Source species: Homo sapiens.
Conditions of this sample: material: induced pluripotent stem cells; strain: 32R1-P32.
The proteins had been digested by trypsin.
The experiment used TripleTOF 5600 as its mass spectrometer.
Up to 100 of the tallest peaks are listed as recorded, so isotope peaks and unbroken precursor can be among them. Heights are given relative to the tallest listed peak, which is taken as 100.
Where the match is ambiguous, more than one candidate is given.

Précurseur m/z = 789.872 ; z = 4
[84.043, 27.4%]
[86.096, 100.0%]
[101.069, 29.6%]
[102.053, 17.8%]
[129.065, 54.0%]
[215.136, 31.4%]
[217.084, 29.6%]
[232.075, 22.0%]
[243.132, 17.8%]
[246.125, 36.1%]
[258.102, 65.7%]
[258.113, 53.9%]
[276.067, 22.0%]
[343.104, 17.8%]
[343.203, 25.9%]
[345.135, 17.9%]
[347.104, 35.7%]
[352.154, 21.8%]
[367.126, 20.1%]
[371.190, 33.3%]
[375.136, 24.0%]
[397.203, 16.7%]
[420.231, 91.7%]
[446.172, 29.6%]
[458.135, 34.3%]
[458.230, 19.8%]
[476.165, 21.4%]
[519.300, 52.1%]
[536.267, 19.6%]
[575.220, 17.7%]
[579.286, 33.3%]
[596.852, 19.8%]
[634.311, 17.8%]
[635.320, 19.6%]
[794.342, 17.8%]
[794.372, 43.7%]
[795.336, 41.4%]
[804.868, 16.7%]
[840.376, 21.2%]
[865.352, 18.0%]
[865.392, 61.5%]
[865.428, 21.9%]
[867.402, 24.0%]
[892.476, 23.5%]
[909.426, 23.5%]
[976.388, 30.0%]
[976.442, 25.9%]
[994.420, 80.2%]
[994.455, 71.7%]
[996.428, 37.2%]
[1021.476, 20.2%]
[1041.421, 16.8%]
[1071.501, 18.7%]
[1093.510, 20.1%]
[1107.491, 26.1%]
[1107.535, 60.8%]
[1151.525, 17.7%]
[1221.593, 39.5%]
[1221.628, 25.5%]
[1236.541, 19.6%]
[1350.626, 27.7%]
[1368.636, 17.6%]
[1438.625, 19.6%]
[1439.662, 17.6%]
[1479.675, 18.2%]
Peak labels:
420.231	y3 +C(cam)LK
519.300	y4 +V
634.311	y5 +D
794.342	y6 +C(cam)
865.392	y7 +A
994.420	y8 +E
1107.535	y9 +I
129.065	b2 +GA
258.113	b3 +E
371.190	b4 +I
458.230	b5 +S
976.442	y8-18
865.428	y15-17^2+
101.069	a2
347.104	internal AC(cam)D
375.136	internal C(cam)DV
446.172	internal AC(cam)DV
86.096	immonium L/I
Assignment: GAEISEENSEGGLHVDLAQIIEAC(cam)DVC(cam)LK (0.90)
Modified residues: carbamidomethylation on C24 and carbamidomethylation on C27; Formula: C131H214N36O50S2; Explained intensity: 40%; Backbone bonds with an ion: 11 of 28; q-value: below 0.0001; Organism: Homo sapiens; Measured neutral mass: 3155.459 Da; Stretches of unproven order: G1-A2, E6-I20, C27-K29